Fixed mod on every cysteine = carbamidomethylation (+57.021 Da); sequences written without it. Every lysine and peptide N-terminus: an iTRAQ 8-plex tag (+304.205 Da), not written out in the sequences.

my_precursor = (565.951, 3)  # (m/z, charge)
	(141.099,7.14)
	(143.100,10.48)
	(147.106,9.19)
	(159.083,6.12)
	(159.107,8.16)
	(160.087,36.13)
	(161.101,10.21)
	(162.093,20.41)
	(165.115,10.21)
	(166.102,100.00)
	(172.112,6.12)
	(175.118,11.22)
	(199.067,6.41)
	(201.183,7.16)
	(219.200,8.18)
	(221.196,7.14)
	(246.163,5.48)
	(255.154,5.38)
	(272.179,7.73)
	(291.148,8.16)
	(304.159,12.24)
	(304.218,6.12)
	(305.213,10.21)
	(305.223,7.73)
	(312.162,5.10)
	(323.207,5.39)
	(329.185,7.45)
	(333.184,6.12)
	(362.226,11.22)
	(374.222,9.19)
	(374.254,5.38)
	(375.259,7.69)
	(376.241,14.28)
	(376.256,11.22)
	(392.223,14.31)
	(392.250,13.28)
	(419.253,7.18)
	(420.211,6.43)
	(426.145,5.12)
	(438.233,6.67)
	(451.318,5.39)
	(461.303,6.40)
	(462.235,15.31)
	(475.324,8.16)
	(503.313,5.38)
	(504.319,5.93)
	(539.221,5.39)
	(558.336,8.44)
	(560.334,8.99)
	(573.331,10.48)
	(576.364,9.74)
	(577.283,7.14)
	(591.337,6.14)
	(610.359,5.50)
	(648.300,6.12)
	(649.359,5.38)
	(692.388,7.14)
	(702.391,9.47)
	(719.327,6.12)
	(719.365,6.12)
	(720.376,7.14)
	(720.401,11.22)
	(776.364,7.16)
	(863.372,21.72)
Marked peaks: 175.12 -> y1, 333.18 -> y3, 462.24 -> y4, 648.30 -> y6, 719.33 -> y7, 776.36 -> y8, 863.37 -> y9, 376.26 -> b1, 591.34 -> b3, 720.38 -> b4, 573.33 -> b3-H2O, 692.39 -> a4, 305.21 -> whole tag
Putative IDs:
#1 AQSELSGAADEASR (secure)
Chemical formula: C61[13C]7H114N21[15N]O28 | Theoretical neutral mass: 1694.8378 Da | Matched intensity: 19% | Bond coverage: 10 of 13 | Taxon: Felis catus | Precursor neutral mass: 1694.831 Da

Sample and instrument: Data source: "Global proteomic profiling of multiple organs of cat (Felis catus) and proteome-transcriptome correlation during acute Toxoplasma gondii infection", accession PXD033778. Organism: Felis catus. Proteins were cut into peptides with trypsin. MS instrument: TripleTOF 5600.